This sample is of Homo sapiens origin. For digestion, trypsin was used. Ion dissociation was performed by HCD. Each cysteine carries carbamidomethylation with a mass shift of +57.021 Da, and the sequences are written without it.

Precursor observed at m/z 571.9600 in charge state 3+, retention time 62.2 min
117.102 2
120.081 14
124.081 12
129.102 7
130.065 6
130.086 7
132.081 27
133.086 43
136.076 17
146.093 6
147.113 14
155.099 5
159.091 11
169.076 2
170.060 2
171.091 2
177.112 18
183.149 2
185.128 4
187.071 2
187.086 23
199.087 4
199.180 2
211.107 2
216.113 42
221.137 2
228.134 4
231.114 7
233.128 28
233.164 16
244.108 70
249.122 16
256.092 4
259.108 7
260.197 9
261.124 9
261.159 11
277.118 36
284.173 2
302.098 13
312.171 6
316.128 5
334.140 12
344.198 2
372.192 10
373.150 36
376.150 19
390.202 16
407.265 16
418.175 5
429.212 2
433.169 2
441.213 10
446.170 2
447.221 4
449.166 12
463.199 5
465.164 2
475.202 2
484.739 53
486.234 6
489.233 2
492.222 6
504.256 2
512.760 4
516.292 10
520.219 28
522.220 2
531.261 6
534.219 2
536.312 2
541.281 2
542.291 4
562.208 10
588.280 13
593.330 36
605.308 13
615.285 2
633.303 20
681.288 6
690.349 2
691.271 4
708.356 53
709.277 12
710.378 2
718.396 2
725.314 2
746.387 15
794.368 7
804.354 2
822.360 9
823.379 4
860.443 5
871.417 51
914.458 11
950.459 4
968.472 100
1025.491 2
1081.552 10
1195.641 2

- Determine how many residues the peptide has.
  Length: 14 residues.

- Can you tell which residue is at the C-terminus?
  K, lysine.

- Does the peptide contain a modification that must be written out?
  No, none to report.

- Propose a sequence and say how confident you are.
  GWEFILPYDGEFIK
Match probability: 0.90
Close rivals: none

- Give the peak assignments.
  y8+: 968.47
b2+: 244.11
y6+: 708.36
y8++: 484.74
y7+: 871.42
a2+: 216.11
b3+: 373.15
internal EF: 277.12
y5+: 593.33
internal PY-CO: 233.13
b4+: 520.22
b5+: 633.30
internal PYD: 376.15
immonium Y: 136.08
internal EF-CO: 249.12
internal FI-CO: 233.16
internal EFI: 390.20
y3+: 407.27
b6+: 746.39
immonium F: 120.08
y1+: 147.11
internal DGE: 302.10
a5+: 605.31
internal GEF: 334.14
internal PYDGEF: 709.28
internal DGEF: 449.17
immonium W: 159.09
internal FI: 261.16
internal EFI-H2O: 372.19
y9+: 1081.55
y2+: 260.20
internal PY: 261.12
y1-NH3+: 130.09
internal EF-H2O: 259.11
y1-H2O+: 129.10
a4+: 492.22
internal WEF: 463.20
internal WE: 316.13
internal GEFI: 447.22
y8-H2O+: 950.46
a6+: 718.40
y4+: 536.31
internal LPYD: 489.23
internal PYDG: 433.17
y6-H2O+: 690.35
internal YDGE: 465.16
internal GE: 187.07
y9++: 541.28

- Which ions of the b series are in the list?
  b2, b3, b4, b5 and b6.

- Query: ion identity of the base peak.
  The signal at m/z 968.472 corresponds to y8+, namely the last 8 residues (PYDGEFIK), charge 1+.